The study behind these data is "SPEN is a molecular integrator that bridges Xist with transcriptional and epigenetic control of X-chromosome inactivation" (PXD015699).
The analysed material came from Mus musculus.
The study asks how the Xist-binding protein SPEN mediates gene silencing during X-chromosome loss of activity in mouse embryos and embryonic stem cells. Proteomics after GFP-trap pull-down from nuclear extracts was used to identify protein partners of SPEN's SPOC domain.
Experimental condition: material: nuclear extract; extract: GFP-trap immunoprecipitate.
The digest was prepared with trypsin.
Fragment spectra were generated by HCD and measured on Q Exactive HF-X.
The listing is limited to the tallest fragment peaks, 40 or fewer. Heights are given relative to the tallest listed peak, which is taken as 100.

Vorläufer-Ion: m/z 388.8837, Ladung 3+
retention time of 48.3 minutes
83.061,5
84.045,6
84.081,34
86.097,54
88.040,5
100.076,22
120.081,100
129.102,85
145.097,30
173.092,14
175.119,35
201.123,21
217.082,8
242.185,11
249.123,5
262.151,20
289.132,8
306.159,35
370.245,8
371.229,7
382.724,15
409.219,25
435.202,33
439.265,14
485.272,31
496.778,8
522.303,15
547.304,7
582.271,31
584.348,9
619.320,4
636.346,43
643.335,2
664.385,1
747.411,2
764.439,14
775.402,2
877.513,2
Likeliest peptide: ATDLKNLFSR
Posterior probability: 99%
Mods: none
Mass error: -0.5 ppm
Matched intensity: 59%
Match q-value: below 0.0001
Source protein: Scaffold attachment factor B1 (Safb, D3YXK2)
Location: 441-450
Taxon: Mus musculus
Peak annotations:
120.081	imm F
86.097	imm L/I
636.346	y_5
175.119	y_1
84.081	imm K-NH3
145.097	a_2
409.219	y_3
262.151	y_2
522.303	y_4
382.724	y_6++
764.439	y_6
173.092	b_2
439.265	y_7++
242.185	int(LK)
217.082	int(TD)
496.778	y_8++
547.304	y_9++
88.040	imm D
619.320	y_5-NH3
747.411	y_6-NH3
643.335	b_6